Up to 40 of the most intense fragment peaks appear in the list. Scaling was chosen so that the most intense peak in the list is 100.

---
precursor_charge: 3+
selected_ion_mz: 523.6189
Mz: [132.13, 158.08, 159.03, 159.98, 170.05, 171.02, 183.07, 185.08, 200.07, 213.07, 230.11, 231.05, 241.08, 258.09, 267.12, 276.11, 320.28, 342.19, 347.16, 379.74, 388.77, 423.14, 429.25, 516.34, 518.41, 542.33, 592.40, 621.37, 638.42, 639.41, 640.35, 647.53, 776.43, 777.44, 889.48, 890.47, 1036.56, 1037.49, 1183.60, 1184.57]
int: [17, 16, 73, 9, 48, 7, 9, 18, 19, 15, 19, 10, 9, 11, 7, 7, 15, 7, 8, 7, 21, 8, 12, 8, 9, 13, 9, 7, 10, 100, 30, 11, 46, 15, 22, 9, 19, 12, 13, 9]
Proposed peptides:
1. WAQFFIHPLMIR[+10.0083] - confident, 99%
Mods: a heavy SILAC label on R12; Chemical formula: C71[13C]6H111N15[15N]4O14S; Theoretical neutral mass: 1567.8361 Da; Explained intensity: 69%; Organism: Homo sapiens; Measured neutral mass: 1567.835 Da
Annotated peaks:
159.03,immonium W
185.08,y(1)
230.11,a(2)
241.08,b(2)-NH3
258.09,b(2)
267.12,b(4)^2+
320.28,y(5)^2+
379.74,y(6)-H2O^2+
388.77,y(6)^2+
429.25,y(3)
542.33,y(4)
592.40,y(9)^2+
621.37,y(5)-H2O
639.41,y(5)
640.35,y(5) isotope
776.43,y(6)
777.44,y(6) isotope
889.48,y(7)
890.47,y(7) isotope
1036.56,y(8)
1037.49,y(8) isotope
1183.60,y(9)
1184.57,y(9) isotope

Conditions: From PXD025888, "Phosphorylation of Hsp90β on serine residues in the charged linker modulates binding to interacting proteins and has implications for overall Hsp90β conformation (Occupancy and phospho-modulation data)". Sample species: Homo sapiens. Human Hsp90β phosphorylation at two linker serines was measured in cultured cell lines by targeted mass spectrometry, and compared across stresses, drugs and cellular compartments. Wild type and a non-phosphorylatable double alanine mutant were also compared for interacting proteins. Data acquired on Orbitrap Fusion. Expect fragment mass errors of up to 0.5 m/z.